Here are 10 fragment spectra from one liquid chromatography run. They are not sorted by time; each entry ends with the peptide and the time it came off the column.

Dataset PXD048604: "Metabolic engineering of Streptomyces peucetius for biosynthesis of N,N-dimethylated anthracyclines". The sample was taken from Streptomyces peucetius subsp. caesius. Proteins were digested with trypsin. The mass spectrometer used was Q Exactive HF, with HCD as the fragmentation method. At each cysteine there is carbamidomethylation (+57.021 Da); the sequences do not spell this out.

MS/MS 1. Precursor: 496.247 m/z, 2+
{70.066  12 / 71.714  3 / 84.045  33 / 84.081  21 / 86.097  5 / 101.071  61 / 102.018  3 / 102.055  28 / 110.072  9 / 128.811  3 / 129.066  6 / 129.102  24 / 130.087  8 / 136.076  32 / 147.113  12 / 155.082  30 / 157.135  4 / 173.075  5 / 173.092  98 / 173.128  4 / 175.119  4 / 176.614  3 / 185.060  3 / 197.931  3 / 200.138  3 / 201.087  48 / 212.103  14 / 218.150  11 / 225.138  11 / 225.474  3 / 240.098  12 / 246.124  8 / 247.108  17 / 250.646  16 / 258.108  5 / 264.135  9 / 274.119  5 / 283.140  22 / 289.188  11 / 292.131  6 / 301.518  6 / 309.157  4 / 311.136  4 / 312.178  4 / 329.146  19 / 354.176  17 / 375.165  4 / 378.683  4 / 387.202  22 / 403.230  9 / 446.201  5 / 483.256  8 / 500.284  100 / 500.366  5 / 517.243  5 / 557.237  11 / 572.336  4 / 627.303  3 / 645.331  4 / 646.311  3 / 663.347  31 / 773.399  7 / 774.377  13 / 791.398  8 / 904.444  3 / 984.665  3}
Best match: AEQYPNAAK
Assignment confidence: very high, 99%
Ions assigned: [(70.066, "Imm-P"), (84.045, "Imm-E-H2O"), (84.081, "Imm-K-NH3"), (101.071, "Imm-Q"), (102.055, "Imm-E"), (129.102, "y1-H2O"), (130.087, "y1-NH3"), (136.076, "Imm-Y"), (147.113, "y1"), (173.092, "a2"), (200.138, "y2-H2O"), (201.087, "b2"), (212.103, "internal-PN"), (218.150, "y2"), (240.098, "internal-EQ-H2O"), (250.646, "y5++"), (258.108, "internal-EQ"), (264.135, "internal-QY-CO"), (283.140, "internal-PNA"), (289.188, "y3"), (292.131, "internal-QY"), (311.136, "b3-H2O"), (329.146, "b3"), (354.176, "internal-PNAA"), (375.165, "internal-YPN"), (403.230, "y4"), (446.201, "internal-YPNA"), (483.256, "y5-NH3"), (500.284, "y5"), (663.347, "y6"), (774.377, "y7-NH3"), (791.398, "y7")]
RT (min): 17.8

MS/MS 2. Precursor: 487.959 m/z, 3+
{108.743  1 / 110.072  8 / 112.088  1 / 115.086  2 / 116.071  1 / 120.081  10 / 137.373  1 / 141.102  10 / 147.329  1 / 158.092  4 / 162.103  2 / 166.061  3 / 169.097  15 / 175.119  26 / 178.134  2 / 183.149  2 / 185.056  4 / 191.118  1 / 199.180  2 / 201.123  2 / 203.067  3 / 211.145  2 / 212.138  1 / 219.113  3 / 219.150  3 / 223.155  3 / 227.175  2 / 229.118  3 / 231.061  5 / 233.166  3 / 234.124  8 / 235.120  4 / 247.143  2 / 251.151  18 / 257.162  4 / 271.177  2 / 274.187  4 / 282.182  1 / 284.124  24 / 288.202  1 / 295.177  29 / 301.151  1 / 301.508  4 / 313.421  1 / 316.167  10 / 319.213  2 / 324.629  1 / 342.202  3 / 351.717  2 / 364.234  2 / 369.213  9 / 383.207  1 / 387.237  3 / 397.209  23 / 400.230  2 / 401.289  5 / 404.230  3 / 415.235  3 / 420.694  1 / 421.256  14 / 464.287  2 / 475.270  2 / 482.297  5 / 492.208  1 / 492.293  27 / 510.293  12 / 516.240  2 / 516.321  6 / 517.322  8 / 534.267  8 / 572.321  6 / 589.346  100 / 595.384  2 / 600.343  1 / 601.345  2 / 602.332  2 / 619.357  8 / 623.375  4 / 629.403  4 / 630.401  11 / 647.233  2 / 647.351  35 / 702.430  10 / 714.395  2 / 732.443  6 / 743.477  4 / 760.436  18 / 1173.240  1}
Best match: LHPADLILPAFVR
Assignment confidence: very high, 99%
Ions assigned: [(110.072, "Imm-H"), (112.088, "Imm-R-NH3"), (120.081, "Imm-F"), (141.102, "internal-PA-CO"), (158.092, "y1-NH3"), (169.097, "internal-PA"), (175.119, "y1"), (183.149, "internal-LP-CO"), (191.118, "internal-AF-CO"), (199.180, "internal-LI-CO"), (201.123, "internal-DL-CO"), (211.145, "internal-LP"), (219.113, "internal-AF"), (219.150, "internal-FV-CO"), (223.155, "a2"), (227.175, "internal-LI"), (229.118, "internal-DL"), (235.120, "internal-HP"), (247.143, "internal-FV"), (251.151, "b2"), (257.162, "y2-NH3"), (274.187, "y2"), (282.182, "internal-LPA"), (284.124, "internal-PAD"), (295.177, "y5++"), (316.167, "internal-PAF"), (342.202, "internal-DLI"), (351.717, "y6++"), (397.209, "internal-PADL"), (404.230, "y3-NH3"), (415.235, "internal-PAFV"), (421.256, "y3"), (475.270, "y4-NH3"), (492.293, "y4"), (510.293, "internal-PADLI"), (534.267, "b5"), (572.321, "y5-NH3"), (589.346, "y5"), (619.357, "a6"), (623.375, "internal-PADLIL"), (647.351, "b6"), (702.430, "y6"), (732.443, "a7"), (760.436, "b7")]
RT (min): 61.6

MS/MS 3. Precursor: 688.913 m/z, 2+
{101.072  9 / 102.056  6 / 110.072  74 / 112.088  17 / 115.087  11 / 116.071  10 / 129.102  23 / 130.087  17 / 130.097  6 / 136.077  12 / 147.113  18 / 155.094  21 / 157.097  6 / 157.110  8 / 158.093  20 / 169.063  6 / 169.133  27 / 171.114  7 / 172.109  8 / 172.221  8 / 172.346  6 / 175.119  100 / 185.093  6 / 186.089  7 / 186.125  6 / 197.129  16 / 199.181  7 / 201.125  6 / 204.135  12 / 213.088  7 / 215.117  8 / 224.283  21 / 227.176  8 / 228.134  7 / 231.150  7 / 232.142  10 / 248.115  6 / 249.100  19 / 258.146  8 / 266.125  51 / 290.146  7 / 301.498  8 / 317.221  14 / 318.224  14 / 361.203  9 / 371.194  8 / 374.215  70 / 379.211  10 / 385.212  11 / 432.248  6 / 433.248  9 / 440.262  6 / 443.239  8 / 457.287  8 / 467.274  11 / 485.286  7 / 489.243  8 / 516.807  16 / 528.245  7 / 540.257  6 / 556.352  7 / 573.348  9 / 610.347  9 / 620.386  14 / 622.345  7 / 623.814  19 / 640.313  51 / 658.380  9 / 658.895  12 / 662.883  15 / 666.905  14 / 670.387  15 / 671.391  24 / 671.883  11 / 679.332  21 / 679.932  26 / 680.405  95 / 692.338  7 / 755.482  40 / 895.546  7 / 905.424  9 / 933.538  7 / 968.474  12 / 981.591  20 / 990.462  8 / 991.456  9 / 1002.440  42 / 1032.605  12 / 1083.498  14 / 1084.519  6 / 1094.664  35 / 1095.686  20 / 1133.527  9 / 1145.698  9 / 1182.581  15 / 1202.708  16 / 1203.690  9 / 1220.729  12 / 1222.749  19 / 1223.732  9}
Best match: HQISRPTLVLGR
Assignment confidence: very high, 99%
Ions assigned: [(101.072, "Imm-Q"), (110.072, "Imm-H"), (112.088, "Imm-R-NH3"), (157.110, "y1-H2O"), (158.093, "y1-NH3"), (175.119, "y1"), (215.117, "y2-NH3"), (232.142, "y2"), (248.115, "b2-H2O"), (249.100, "b2-NH3"), (266.125, "b2"), (361.203, "b3-H2O"), (379.211, "b3"), (467.274, "b8++"), (485.286, "internal-QISR"), (516.807, "b9++"), (556.352, "y10++"), (573.348, "b10++"), (620.386, "y11++"), (622.345, "b5"), (680.405, "precursor-NH3++"), (755.482, "y7"), (933.538, "b8"), (981.591, "y9-NH3"), (1032.605, "b9"), (1094.664, "y10-NH3"), (1145.698, "b10"), (1202.708, "b11"), (1222.749, "y11-NH3")]
RT (min): 31.1

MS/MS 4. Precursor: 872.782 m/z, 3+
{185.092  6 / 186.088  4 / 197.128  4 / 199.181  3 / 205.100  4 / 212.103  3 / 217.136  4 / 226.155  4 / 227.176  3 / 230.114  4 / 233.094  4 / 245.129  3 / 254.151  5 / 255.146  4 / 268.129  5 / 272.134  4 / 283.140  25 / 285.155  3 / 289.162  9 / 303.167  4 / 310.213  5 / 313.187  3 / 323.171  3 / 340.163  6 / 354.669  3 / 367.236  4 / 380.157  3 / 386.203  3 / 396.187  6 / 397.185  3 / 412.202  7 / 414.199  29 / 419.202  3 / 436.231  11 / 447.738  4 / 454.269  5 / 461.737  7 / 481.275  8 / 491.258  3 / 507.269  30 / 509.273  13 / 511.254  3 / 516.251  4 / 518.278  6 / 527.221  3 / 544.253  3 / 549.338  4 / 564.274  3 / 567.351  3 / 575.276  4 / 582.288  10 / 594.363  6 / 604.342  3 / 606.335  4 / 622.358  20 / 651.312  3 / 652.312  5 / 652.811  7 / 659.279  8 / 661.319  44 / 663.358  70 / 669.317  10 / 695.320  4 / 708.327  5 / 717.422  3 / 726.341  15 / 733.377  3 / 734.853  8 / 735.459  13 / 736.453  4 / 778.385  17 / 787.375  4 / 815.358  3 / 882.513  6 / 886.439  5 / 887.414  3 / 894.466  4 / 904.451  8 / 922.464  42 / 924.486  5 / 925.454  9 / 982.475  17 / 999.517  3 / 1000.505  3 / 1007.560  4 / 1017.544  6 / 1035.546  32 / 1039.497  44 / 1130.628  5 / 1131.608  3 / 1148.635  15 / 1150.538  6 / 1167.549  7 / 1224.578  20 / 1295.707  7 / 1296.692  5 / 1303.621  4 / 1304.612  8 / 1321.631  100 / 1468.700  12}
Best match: PSTQPASGPVLLFPGQGGFDGVAFNR
Assignment confidence: very high, 99%
Ions assigned: [(185.092, "b2"), (186.088, "internal-GQ"), (197.128, "internal-PV"), (199.181, "internal-LL-CO"), (212.103, "internal-TQ-H2O"), (217.136, "internal-FP-CO"), (227.176, "internal-LL"), (230.114, "internal-TQ"), (245.129, "internal-FP"), (254.151, "internal-GPV"), (268.129, "b3-H2O"), (272.134, "y2-NH3"), (283.140, "internal-PGQ"), (289.162, "y2"), (310.213, "internal-PVL"), (340.163, "internal-PGQG"), (367.236, "internal-GPVL"), (386.203, "a4"), (396.187, "b4-H2O"), (397.185, "internal-PGQGG"), (414.199, "b4"), (419.202, "y3-NH3"), (436.231, "y3"), (507.269, "y4"), (509.273, "internal-PASGPV"), (511.254, "b5"), (544.253, "internal-PGQGGF"), (564.274, "b6-H2O"), (575.276, "y11-H2O++"), (582.288, "b6"), (606.335, "y5"), (651.312, "b7-H2O"), (652.312, "y13-H2O++"), (652.811, "y13-NH3++"), (661.319, "y13++"), (663.358, "y6"), (669.317, "b7"), (708.327, "b8-H2O"), (726.341, "b8"), (734.853, "y14++"), (778.385, "y7"), (894.466, "a10"), (904.451, "b10-H2O"), (922.464, "b10"), (925.454, "y8"), (982.475, "y9"), (1017.544, "b11-H2O"), (1035.546, "b11"), (1039.497, "y10"), (1130.628, "b12-H2O"), (1131.608, "b12-NH3"), (1148.635, "b12"), (1150.538, "y11-NH3"), (1167.549, "y11"), (1224.578, "y12"), (1295.707, "b13"), (1303.621, "y13-H2O"), (1304.612, "y13-NH3"), (1321.631, "y13"), (1468.700, "y14")]
RT (min): 64.3

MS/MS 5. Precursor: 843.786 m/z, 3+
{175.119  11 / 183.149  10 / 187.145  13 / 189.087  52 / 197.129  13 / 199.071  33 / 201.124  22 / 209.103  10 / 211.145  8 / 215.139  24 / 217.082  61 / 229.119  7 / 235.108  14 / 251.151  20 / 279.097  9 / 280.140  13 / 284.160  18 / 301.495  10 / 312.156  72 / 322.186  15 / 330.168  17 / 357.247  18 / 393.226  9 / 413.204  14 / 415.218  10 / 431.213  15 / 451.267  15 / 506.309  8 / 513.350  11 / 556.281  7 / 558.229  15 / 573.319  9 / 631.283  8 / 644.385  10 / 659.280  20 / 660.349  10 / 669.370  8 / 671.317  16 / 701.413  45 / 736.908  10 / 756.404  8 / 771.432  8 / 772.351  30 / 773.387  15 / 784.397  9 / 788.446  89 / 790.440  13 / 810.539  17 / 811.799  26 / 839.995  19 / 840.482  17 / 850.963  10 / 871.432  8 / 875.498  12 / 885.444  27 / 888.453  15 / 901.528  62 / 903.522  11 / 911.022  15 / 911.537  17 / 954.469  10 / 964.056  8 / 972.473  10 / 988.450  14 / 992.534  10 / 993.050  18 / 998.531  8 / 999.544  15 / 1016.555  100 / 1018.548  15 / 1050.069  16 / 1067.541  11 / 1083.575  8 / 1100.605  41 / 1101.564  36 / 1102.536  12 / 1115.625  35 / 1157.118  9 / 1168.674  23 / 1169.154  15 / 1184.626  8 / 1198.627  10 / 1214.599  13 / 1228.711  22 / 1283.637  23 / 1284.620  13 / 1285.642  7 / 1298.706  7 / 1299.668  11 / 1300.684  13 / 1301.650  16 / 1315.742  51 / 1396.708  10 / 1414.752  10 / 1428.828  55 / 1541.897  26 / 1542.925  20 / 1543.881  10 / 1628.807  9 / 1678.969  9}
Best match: DTLTDYAAHLLSLVDLSGMRPLK
Assignment confidence: very high, 99%
Ions assigned: [(183.149, "internal-PL-CO"), (187.145, "internal-TL-CO"), (189.087, "a2"), (197.129, "internal-TL-H2O"), (199.071, "b2-H2O"), (201.124, "internal-LS"), (209.103, "internal-AH"), (211.145, "internal-PL"), (215.139, "internal-TL"), (217.082, "b2"), (229.119, "internal-DL"), (235.108, "internal-YA"), (251.151, "internal-HL"), (279.097, "internal-DY"), (280.140, "internal-AAH"), (312.156, "b3-H2O"), (322.186, "internal-AHL"), (330.168, "b3"), (357.247, "y3"), (393.226, "internal-AAHL"), (413.204, "b4-H2O"), (415.218, "internal-SLVD"), (431.213, "b4"), (451.267, "y8++"), (513.350, "y4"), (644.385, "y5"), (701.413, "y6"), (771.432, "y7-NH3"), (788.446, "y7"), (839.995, "y15++"), (875.498, "y16++"), (901.528, "y8"), (911.022, "y17++"), (988.450, "b9"), (998.531, "y9-H2O"), (999.544, "y9-NH3"), (1016.555, "y9"), (1050.069, "y19++"), (1100.605, "y20++"), (1115.625, "y10"), (1157.118, "y21++"), (1214.599, "b11"), (1228.711, "y11"), (1283.637, "b12-H2O"), (1298.706, "y12-NH3"), (1301.650, "b12"), (1315.742, "y12"), (1396.708, "b13-H2O"), (1428.828, "y13"), (1541.897, "y14"), (1628.807, "b15"), (1678.969, "y15")]
RT (min): 68.3

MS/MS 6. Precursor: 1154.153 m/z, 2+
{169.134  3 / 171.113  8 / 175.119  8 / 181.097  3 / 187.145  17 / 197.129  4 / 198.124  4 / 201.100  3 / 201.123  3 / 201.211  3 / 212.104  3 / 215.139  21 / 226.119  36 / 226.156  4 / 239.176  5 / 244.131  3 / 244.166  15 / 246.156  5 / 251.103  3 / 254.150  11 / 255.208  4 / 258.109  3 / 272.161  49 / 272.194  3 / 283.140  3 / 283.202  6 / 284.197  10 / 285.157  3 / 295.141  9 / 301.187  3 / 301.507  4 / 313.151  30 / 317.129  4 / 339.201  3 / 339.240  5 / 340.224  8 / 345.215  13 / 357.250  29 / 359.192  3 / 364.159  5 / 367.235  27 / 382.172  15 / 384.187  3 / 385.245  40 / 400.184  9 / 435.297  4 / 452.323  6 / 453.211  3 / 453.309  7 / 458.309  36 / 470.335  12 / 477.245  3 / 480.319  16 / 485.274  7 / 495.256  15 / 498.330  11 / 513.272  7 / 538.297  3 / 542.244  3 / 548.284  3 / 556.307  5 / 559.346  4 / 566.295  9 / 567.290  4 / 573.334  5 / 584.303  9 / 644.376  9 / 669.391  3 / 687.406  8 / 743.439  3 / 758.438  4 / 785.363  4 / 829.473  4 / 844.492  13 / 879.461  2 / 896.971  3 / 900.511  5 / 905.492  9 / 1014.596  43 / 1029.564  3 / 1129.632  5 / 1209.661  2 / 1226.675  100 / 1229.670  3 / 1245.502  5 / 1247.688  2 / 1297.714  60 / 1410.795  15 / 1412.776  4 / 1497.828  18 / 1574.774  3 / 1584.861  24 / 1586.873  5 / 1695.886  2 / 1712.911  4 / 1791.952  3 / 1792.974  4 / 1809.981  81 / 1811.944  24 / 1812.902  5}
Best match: TLGLLPQSSIAPDGITVADLVAR
Assignment confidence: very high, 99%
Ions assigned: [(171.113, "internal-LG"), (175.119, "y1"), (187.145, "a2"), (197.129, "b2-H2O"), (198.124, "internal-PQ-CO"), (201.123, "internal-SI"), (215.139, "b2"), (226.119, "internal-PQ"), (244.166, "a3"), (246.156, "y2"), (254.150, "b3-H2O"), (272.161, "b3"), (284.197, "internal-LGL"), (295.141, "internal-PQS-H2O"), (313.151, "internal-PQS"), (339.201, "internal-LPQ"), (357.250, "a4"), (359.192, "internal-SSIA"), (367.235, "b4-H2O"), (385.245, "b4"), (400.184, "internal-PQSS"), (458.309, "y4"), (470.335, "a5"), (480.319, "b5-H2O"), (498.330, "b5"), (556.307, "y5-NH3"), (573.334, "y5"), (584.303, "internal-PQSSIA"), (644.376, "y6"), (743.439, "y7"), (844.492, "y8"), (896.971, "y18-NH3++"), (905.492, "y18++"), (1014.596, "y10"), (1129.632, "y11"), (1226.675, "y12"), (1297.714, "y13"), (1410.795, "y14"), (1497.828, "y15"), (1584.861, "y16"), (1695.886, "y17-NH3"), (1712.911, "y17"), (1791.952, "y18-H2O"), (1809.981, "y18")]
RT (min): 65.7

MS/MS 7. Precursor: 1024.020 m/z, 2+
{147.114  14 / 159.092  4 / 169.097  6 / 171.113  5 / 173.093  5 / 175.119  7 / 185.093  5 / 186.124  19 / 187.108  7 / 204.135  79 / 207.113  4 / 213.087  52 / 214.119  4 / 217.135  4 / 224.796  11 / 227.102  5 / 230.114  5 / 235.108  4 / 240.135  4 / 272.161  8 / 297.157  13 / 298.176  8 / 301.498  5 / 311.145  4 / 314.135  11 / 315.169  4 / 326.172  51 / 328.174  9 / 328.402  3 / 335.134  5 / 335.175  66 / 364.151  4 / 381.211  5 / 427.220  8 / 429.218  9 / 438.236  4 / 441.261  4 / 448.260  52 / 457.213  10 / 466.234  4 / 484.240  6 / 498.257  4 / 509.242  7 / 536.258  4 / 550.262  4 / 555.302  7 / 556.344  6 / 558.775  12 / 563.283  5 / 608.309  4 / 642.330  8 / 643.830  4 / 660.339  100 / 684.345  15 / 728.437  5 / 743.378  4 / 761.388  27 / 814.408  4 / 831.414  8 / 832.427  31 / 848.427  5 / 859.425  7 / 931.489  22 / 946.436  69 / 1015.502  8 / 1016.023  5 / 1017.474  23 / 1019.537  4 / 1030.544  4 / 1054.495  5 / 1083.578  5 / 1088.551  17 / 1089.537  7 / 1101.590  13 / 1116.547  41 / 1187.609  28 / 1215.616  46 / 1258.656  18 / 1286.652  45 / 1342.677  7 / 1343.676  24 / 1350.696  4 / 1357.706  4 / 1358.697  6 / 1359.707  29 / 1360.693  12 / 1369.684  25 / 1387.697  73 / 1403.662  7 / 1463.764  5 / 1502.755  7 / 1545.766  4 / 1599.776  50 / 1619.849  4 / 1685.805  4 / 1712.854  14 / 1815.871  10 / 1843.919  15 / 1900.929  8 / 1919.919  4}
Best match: GNRLNEFDAVVATPDLMGK
Assignment confidence: very high, 99%
Ions assigned: [(147.114, "y1"), (171.113, "internal-AV"), (173.093, "internal-AT"), (185.093, "internal-PD-CO"), (186.124, "y2-H2O"), (187.108, "y2-NH3"), (204.135, "y2"), (213.087, "internal-PD"), (272.161, "internal-VAT"), (311.145, "b3-NH3"), (314.135, "internal-TPD"), (326.172, "internal-PDL"), (328.174, "b3"), (335.175, "y3"), (427.220, "internal-TPDL"), (441.261, "b4"), (448.260, "y4"), (457.213, "internal-PDLM"), (509.242, "b9++"), (550.262, "b10-NH3++"), (555.302, "b5"), (558.775, "b10++"), (563.283, "y5"), (608.309, "b11++"), (642.330, "y6-H2O"), (643.830, "b12++"), (660.339, "y6"), (684.345, "b6"), (743.378, "y7-H2O"), (761.388, "y7"), (814.408, "y8-H2O"), (831.414, "b7"), (832.427, "y8"), (848.427, "b16-NH3++"), (931.489, "y9"), (946.436, "b8"), (1015.502, "precursor-NH3++"), (1017.474, "b9"), (1083.578, "y11-H2O"), (1088.551, "a10"), (1101.590, "y11"), (1116.547, "b10"), (1215.616, "b11"), (1258.656, "a12"), (1286.652, "b12"), (1359.707, "a13"), (1369.684, "b13-H2O"), (1387.697, "b13"), (1599.776, "b15"), (1712.854, "b16"), (1843.919, "b17"), (1900.929, "b18")]
RT (min): 52.1

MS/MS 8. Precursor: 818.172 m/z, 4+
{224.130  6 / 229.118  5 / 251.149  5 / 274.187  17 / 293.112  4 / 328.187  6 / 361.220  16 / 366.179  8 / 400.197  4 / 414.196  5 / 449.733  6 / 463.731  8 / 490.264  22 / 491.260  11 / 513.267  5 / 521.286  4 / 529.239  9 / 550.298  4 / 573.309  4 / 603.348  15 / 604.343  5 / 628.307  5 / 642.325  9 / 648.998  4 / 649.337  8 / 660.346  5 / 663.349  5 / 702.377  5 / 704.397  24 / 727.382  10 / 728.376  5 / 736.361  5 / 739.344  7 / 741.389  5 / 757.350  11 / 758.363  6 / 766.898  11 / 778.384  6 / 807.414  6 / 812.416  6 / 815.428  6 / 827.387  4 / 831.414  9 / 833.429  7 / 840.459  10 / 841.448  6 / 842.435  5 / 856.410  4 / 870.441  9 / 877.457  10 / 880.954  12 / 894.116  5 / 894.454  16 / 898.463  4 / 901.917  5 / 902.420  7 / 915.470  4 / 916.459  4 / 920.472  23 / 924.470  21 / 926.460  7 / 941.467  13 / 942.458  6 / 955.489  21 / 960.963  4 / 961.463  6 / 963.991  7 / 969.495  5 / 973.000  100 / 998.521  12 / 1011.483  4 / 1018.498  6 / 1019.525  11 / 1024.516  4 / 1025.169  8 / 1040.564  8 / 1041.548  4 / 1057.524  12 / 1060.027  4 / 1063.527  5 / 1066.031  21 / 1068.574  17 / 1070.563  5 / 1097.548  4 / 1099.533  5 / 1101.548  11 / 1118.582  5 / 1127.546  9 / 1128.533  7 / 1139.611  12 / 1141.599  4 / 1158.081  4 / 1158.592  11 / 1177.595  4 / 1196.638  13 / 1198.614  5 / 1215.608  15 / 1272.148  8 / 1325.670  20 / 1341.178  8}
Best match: VVEYVHLDLAGEPSVEEREVVSETIESVR
Assignment confidence: very high, 99%
Ions assigned: [(229.118, "internal-VE"), (251.149, "internal-HL"), (274.187, "y2"), (293.112, "internal-EY"), (328.187, "b3"), (361.220, "y3"), (366.179, "internal-HLD"), (400.197, "internal-YVH"), (490.264, "y4"), (491.260, "b4"), (529.239, "internal-EYVH"), (603.348, "y5"), (648.998, "y17+++"), (649.337, "y17+++ iso1"), (663.349, "b12++"), (702.377, "y12++"), (704.397, "y6"), (727.382, "b6"), (766.898, "y13++"), (815.428, "y7-H2O"), (831.414, "y14++"), (833.429, "y7"), (840.459, "b7"), (880.954, "y15++"), (894.116, "y24+++"), (915.470, "y16-H2O++"), (920.472, "y8"), (924.470, "y16++"), (955.489, "b8"), (963.991, "y17-H2O++"), (973.000, "y17++"), (1019.525, "y9"), (1024.516, "y27+++"), (1057.524, "y28+++"), (1066.031, "y19++"), (1068.574, "b9"), (1101.548, "y20++"), (1139.611, "b10"), (1158.081, "y21++"), (1158.592, "y21++ iso1"), (1196.638, "b11"), (1215.608, "y22++"), (1272.148, "y23++"), (1325.670, "b12")]
RT (min): 60.4

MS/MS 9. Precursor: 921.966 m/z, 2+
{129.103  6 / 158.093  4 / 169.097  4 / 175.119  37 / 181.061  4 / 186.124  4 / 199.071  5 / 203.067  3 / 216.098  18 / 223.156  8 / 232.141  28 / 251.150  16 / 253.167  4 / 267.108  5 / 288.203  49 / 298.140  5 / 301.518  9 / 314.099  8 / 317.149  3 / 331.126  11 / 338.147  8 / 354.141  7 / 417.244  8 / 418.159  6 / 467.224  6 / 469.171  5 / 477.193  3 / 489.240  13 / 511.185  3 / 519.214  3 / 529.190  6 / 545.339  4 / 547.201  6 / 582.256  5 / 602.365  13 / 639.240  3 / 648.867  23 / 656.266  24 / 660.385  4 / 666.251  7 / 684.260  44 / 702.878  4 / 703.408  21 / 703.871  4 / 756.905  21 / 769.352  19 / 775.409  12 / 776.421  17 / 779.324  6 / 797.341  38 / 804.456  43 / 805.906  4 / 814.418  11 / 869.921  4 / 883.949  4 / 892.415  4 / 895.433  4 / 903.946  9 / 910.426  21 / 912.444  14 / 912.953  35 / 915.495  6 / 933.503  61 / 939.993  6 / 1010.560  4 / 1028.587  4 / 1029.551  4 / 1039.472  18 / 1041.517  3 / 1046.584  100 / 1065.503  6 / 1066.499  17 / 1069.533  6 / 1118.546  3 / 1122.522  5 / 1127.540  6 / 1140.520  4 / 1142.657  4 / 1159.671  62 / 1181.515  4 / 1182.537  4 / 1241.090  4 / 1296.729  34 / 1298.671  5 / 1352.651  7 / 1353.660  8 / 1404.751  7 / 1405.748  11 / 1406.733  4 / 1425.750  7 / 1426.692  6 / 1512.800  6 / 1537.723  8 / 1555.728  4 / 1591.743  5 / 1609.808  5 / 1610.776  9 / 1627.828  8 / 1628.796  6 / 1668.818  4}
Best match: SQDSEHLLETTGKELR
Assignment confidence: very high, 99%
Ions assigned: [(158.093, "y1-NH3"), (175.119, "y1"), (186.124, "internal-GK"), (199.071, "b2-NH3"), (203.067, "internal-DS"), (216.098, "b2"), (223.156, "internal-HL-CO"), (251.150, "internal-HL"), (267.108, "internal-EH"), (288.203, "y2"), (314.099, "b3-NH3"), (331.126, "b3"), (354.141, "internal-SEH"), (417.244, "y3"), (418.159, "b4"), (467.224, "internal-SEHL"), (469.171, "internal-DSEH"), (529.190, "b5-H2O"), (545.339, "y4"), (547.201, "b5"), (602.365, "y5"), (648.867, "y11++"), (656.266, "a6"), (666.251, "b6-H2O"), (684.260, "b6"), (703.408, "y6"), (756.905, "y13++"), (769.352, "b14-H2O++"), (779.324, "b7-H2O"), (797.341, "b7"), (804.456, "y7"), (805.906, "y14-NH3++"), (814.418, "y14++"), (892.415, "b8-H2O"), (910.426, "b8"), (912.953, "precursor-H2O++"), (915.495, "y8-H2O"), (933.503, "y8"), (1028.587, "y9-H2O"), (1029.551, "y9-NH3"), (1039.472, "b9"), (1046.584, "y9"), (1140.520, "b10"), (1142.657, "y10-NH3"), (1159.671, "y10"), (1296.729, "y11"), (1426.692, "b13"), (1512.800, "y13"), (1537.723, "b14-H2O"), (1555.728, "b14"), (1609.808, "y14-H2O"), (1627.828, "y14"), (1668.818, "b15")]
RT (min): 32.6

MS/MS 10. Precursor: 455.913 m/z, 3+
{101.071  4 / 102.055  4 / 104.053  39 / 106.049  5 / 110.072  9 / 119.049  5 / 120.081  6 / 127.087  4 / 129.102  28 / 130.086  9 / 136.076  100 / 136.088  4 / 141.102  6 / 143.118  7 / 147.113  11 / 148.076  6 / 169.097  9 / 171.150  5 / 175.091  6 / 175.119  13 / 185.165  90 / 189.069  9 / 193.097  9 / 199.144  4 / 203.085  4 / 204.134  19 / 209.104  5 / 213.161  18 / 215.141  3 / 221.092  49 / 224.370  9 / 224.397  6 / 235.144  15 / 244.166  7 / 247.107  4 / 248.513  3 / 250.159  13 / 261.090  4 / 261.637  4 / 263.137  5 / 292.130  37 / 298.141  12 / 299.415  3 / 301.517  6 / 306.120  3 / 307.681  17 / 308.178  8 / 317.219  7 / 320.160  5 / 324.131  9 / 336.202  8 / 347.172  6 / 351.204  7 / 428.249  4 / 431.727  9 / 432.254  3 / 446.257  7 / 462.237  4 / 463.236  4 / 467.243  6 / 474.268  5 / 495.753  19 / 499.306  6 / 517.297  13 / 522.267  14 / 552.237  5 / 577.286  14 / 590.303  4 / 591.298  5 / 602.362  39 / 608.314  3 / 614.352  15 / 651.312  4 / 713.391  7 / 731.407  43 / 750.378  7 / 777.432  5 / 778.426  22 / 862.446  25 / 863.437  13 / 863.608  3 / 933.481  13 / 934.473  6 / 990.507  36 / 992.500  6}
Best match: IVYGAMEGLREK
Assignment confidence: very high, 99%
Ions assigned: [(102.055, "Imm-E"), (104.053, "Imm-M"), (129.102, "y1-H2O"), (130.086, "y1-NH3"), (136.076, "Imm-Y"), (147.113, "y1"), (175.091, "internal-AM-CO"), (185.165, "a2"), (193.097, "internal-YG-CO"), (203.085, "internal-AM"), (213.161, "b2"), (221.092, "internal-YG"), (235.144, "internal-VY-CO"), (261.090, "internal-ME"), (263.137, "internal-VY"), (292.130, "internal-YGA"), (320.160, "internal-VYG"), (431.727, "y7++"), (432.254, "y3"), (467.243, "y8++"), (495.753, "y9++"), (577.286, "y10++"), (602.362, "y5"), (713.391, "y6-H2O"), (731.407, "y6"), (862.446, "y7"), (933.481, "y8"), (934.473, "b9"), (990.507, "y9")]
RT (min): 34.3